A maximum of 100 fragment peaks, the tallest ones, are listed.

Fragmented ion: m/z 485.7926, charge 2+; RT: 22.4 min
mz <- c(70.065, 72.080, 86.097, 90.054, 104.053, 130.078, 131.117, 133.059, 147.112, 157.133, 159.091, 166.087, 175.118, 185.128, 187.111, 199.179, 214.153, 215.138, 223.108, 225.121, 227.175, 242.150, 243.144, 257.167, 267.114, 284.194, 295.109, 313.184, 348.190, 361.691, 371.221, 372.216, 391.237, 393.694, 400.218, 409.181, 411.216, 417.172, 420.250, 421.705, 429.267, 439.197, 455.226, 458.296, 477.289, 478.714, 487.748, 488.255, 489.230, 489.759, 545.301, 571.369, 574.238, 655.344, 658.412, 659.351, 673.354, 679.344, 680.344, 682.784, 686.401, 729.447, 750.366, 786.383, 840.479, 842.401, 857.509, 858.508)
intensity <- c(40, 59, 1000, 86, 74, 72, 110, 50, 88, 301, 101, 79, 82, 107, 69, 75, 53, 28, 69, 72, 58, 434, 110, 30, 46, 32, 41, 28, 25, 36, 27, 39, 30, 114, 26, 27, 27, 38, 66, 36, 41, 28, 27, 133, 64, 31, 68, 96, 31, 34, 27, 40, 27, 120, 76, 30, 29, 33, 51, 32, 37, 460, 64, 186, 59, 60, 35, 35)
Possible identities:
1. IQASLPTIK: 90%
Modified residues: none | Chemical formula: C44H79N11O13 | Theoretical neutral mass: 969.5859 Da | Precursor mass error: -15.7 ppm | Cleavages seen: 6 of 8 | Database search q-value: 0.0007 | Source protein: Phosphoglycerate kinase (pgk, G4SVX2) | Protein positions: 37-45
Annotated peaks:
imm. P: 70.065
imm. L/I: 86.097
y1: 147.112
a2: 214.153
TI internal: 215.138
b2-17: 225.121
b2: 242.150
b3: 313.184
b4: 400.218
y8-18^2: 420.250
y4: 458.296
precursor-17^2: 477.289
y6: 658.412
y7: 729.447
y8-17: 840.479
y8: 857.509
y8 iso1: 858.508

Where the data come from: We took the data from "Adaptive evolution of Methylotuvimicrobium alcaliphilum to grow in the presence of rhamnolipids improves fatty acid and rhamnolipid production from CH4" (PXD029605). The sample was taken from Methylotuvimicrobium alcaliphilum 20Z. The digestion used trypsin. Instrument: 6550 iFunnel Q-TOF LC/MS.